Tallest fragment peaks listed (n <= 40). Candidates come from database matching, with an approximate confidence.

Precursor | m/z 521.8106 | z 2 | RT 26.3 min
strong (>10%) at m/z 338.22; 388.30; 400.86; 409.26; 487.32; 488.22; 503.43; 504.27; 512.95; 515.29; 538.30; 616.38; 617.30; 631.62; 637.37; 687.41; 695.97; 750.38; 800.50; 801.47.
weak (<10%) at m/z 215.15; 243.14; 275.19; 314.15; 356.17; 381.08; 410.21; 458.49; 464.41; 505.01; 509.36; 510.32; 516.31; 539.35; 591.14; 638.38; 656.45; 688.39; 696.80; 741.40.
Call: EILAEVIQK 99%
PTMs: none
Mass error: -0.3 ppm
Explained intensity: 78%
Bond coverage: 6 of 8
Measured neutral mass: 1041.607 Da
Residues the ladder does not order: E1-I2, Q8-K9
Fragment annotation: 215.15 = a2 | 243.14 = b2 | 275.19 = y2 | 338.22 = b3-H2O | 356.17 = b3 | 388.30 = y3 | 400.86 = y7²⁺ | 409.26 = b4-H2O | 410.21 = b4-H2O+i | 487.32 = y4 | 488.22 = y4+i | 512.95 = parent-H2O²⁺ | 538.30 = b5-H2O | 539.35 = b5-H2O+i | 616.38 = y5 | 617.30 = y5+i | 637.37 = b6-H2O | 687.41 = y6 | 688.39 = y6+i | 750.38 = b7-H2O | 800.50 = y7 | 801.47 = y7+i

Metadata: The sample was obtained from Equus caballus. The study characterizes oxytocinase (LNPEP) and oxytocin (OXT) in mares across reproductive states and tissues. For LC-MS/MS, SDS-PAGE gel bands at the expected molecular weights of LNPEP (about 115-150 kDa) and OXT (about 10-17 kDa) were excised from equine tissue extracts to confirm protein identity. Protease used: trypsin. What were the spectra measured on? Orbitrap Fusion. Expect fragment mass errors of up to 0.5 m/z.